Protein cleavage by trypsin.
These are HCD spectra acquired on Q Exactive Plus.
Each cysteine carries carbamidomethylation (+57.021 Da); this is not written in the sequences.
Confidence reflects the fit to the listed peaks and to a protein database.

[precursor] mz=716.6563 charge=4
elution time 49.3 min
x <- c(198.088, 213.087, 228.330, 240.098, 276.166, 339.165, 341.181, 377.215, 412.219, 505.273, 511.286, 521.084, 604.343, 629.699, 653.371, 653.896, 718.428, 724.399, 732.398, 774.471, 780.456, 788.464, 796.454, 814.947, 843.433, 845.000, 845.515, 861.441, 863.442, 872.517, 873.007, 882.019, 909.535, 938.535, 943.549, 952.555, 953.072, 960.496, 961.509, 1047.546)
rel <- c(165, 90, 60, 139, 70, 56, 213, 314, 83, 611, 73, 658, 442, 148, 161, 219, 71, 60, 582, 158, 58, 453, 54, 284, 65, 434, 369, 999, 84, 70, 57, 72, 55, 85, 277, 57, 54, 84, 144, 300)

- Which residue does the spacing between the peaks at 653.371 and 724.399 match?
  That is a gap of 71.028, so it matches alanine (A) (residue mass 71.037).

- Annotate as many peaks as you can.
  276.166 is y(2); 377.215 is y(3); 505.273 is y(4); 604.343 is y(5); 732.398 is y(6); 861.441 is y(7); 960.496 is y(8); 1047.546 is y(9); 653.371 is b(7); 724.399 is b(8); 938.535 is b(10); 653.896 is b(13)^2; 788.464 is b(16)^2; 845.000 is b(17)^2; 952.555 is b(19)^2; 843.433 is y(7)-18; 943.549 is b(19)-18^2; 213.087 is int(PD); 341.181 is int(PDK); 412.219 is int(APDK); 511.286 is int(PDKAV)

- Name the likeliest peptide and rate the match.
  {"AAPDKAVATLVLRPTALQSVEQVQTTR": 0.99}

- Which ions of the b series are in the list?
  b7, b8, b10, b13, b16, b17 and b19.

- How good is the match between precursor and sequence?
  From the calculated m/z, 716.6555, an error of +1.2 ppm follows.

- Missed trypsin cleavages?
  1; cleavage was missed after K5.

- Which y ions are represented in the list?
  y2, y3, y4, y5, y6, y7, y8 and y9.